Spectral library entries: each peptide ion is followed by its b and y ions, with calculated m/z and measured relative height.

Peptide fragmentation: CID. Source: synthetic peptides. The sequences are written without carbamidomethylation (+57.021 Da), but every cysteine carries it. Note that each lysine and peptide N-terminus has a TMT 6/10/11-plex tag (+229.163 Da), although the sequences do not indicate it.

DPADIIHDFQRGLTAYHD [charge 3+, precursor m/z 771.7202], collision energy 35
253.106 ... 20 y4^2+; 271.104 ... 100 y2; 345.197 ... 110 b1; 434.167 ... 50 y3; 442.250 ... 20 b2; 496.274 ... 30 b7^2+; 505.204 ... 30 y4; 513.287 ... 30 b3
530.762 ... 20 y9^2+; 553.788 ... 70 b8^2+; 604.296 ... 190 y10^2+; 606.252 ... 50 y5; 627.322 ... 130 b9^2+; 628.314 ... 250 b4; 661.810 ... 80 y11^2+; 719.336 ... 60 y6
730.339 ... 90 y12^2+; 741.398 ... 120 b5; 776.357 ... 10 y7; 786.881 ... 10 y13^2+; 797.912 ... 10 b12^2+; 843.423 ... 170 y14^2+; 854.482 ... 320 b6; 900.937 ... 40 y15^2+
904.978 ... 110 b14^2+; 932.458 ... 110 y8; 936.455 ... 20 y16^2+; 940.497 ... 500 b15^2+; 984.982 ... 170 y17^2+; 991.541 ... 50 b7; 1022.029 ... 999 b16^2+; 1060.517 ... 40 y9
1106.568 ... 90 b8; 1207.585 ... 20 y10; 1253.636 ... 10 b9; 1322.612 ... 30 y11; 1459.671 ... 10 y12

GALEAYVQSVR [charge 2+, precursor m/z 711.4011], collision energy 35
274.187 ... 40 y2; 287.192 ... 200 b1; 358.229 ... 480 b2; 361.219 ... 80 y3; 376.208 ... 190 y6^2+; 411.727 ... 30 y7^2+; 471.313 ... 390 b3; 489.278 ... 170 y4
532.790 ... 20 y9^2+; 568.309 ... 50 y10^2+; 588.346 ... 160 y5; 600.355 ... 999 b4; 671.393 ... 709 b5; 751.410 ... 260 y6; 822.447 ... 969 y7; 834.456 ... 929 b6
933.524 ... 809 b7; 951.489 ... 500 y8; 1061.583 ... 370 b8; 1064.573 ... 380 y9; 1135.611 ... 210 y10; 1148.615 ... 190 b9; 1247.683 ... 140 b10

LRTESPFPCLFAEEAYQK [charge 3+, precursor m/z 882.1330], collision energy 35
334.202 ... 13 y3^2+; 343.254 ... 53 b1; 365.226 ... 13 b4^2+; 376.276 ... 346 y1; 408.742 ... 13 b5^2+; 434.242 ... 27 y5^2+; 457.269 ... 40 b6^2+; 498.764 ... 27 y6^2+
499.355 ... 27 b2; 504.334 ... 346 y2; 530.803 ... 53 b7^2+; 534.282 ... 27 y7^2+; 579.329 ... 67 b8^2+; 600.403 ... 27 b3; 607.816 ... 27 y8^2+; 659.345 ... 400 b9^2+
664.358 ... 40 y9^2+; 667.398 ... 573 y3; 715.887 ... 266 b10^2+; 729.446 ... 107 b4; 738.435 ... 506 y4; 744.374 ... 67 y10^2+; 789.421 ... 866 b11^2+; 792.900 ... 306 y11^2+
816.478 ... 186 b5; 824.940 ... 693 b12^2+; 866.434 ... 120 y12^2+; 867.477 ... 546 y5; 889.461 ... 186 b13^2+; 913.530 ... 53 b6; 914.961 ... 27 y13^2+; 953.982 ... 999 b14^2+
958.477 ... 40 y14^2+; 989.501 ... 893 b15^2+; 996.520 ... 280 y6; 1022.998 ... 27 y15^2+; 1060.599 ... 360 b7; 1067.557 ... 293 y7; 1071.032 ... 133 b16^2+; 1073.522 ... 67 y16^2+
1135.062 ... 93 b17^2+; 1151.572 ... 67 y17^2+; 1157.652 ... 13 b8; 1214.625 ... 240 y8; 1317.682 ... 40 b9; 1327.710 ... 40 y9; 1430.766 ... 40 b10; 1577.835 ... 27 b11